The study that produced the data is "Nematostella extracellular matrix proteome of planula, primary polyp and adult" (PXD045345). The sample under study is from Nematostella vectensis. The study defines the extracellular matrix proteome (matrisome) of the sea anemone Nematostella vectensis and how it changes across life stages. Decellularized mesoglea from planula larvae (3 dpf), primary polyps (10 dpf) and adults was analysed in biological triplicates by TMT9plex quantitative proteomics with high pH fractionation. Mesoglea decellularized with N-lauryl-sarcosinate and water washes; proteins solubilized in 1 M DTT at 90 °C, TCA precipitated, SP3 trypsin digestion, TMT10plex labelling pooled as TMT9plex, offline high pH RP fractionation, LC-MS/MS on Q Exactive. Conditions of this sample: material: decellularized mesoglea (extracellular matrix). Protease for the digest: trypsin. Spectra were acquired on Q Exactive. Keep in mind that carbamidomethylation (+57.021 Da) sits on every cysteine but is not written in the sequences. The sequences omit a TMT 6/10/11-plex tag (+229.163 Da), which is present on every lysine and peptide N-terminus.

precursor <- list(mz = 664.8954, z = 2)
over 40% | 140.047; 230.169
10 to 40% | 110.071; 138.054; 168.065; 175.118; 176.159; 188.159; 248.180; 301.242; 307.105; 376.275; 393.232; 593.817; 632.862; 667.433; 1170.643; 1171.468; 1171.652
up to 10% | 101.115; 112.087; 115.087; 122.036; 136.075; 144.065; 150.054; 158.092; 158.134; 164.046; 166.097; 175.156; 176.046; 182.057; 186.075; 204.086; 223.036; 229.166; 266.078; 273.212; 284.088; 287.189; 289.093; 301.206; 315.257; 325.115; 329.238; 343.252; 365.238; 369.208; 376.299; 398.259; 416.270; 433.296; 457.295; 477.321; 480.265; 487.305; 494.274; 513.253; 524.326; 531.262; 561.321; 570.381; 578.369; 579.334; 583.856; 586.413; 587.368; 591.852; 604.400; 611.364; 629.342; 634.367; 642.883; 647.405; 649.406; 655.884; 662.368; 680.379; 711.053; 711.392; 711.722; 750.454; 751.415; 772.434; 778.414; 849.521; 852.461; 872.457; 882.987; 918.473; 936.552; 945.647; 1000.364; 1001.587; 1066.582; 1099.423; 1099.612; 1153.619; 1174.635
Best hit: YSVTATTK, secure
Mods: only the fixed ones
Chemical formula: C54[13C]8H103N11[15N]2O18
Share of listed intensity explained: 29%
Species: Nematostella vectensis
Precursor neutral mass: 1327.776 Da
Residues whose order the peaks leave open: none
Peak annotations: {"imm(Y)": 136.075, "whole tag": 230.169, "a1": 365.238, "y1": 376.275, "b1": 393.232, "y2": 477.321, "b2": 480.265, "b3-H2O": 561.321, "y3": 578.369, "b3": 579.334, "y4": 649.406, "parent-H2O++": 655.884, "b4-H2O": 662.368, "b4": 680.379, "y5": 750.454, "b5": 751.415, "y6": 849.521, "b6": 852.461, "y7": 936.552}